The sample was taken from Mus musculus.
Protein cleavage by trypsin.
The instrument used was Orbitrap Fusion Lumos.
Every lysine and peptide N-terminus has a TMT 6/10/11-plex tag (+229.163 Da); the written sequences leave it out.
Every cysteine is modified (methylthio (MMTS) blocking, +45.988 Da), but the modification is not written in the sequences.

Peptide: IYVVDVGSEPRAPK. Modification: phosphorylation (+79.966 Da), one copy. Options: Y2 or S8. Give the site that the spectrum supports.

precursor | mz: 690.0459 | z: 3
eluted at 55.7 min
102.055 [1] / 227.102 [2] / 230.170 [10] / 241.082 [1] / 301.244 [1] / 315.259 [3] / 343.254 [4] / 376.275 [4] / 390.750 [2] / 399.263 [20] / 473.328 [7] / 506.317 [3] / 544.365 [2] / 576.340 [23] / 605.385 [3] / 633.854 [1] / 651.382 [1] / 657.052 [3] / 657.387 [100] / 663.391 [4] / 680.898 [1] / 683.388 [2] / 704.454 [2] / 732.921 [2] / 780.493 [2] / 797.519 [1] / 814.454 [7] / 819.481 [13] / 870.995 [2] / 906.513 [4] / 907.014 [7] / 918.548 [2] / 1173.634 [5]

There is a fit between b2 at 506.317, b3 at 605.385 and b5 at 819.481 and S8, and none between b2 at 506.317, b3 at 605.385 and b5 at 819.481 and Y2. The peptide is IYVVDVGS(ph)EPRAPK, with the modification on S8.

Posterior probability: 0.99
Ion assignments: 102.055 -> E immonium, 227.102 -> int EP, 230.170 -> tag ion, 315.259 -> a1, 343.254 -> b1, 376.275 -> y1, 390.750 -> y5-17(2+), 399.263 -> y5(2+), 473.328 -> y2, 506.317 -> b2, 544.365 -> y3, 576.340 -> y9-98(2+), 605.385 -> b3, 633.854 -> y10-98(2+), 657.387 -> parent-98(3+), 683.388 -> y11-98(2+), 704.454 -> b4, 732.921 -> y12-98(2+), 780.493 -> y5-17, 797.519 -> y5, 814.454 -> y13-98(2+), 819.481 -> b5, 918.548 -> b6, 1173.634 -> b9-98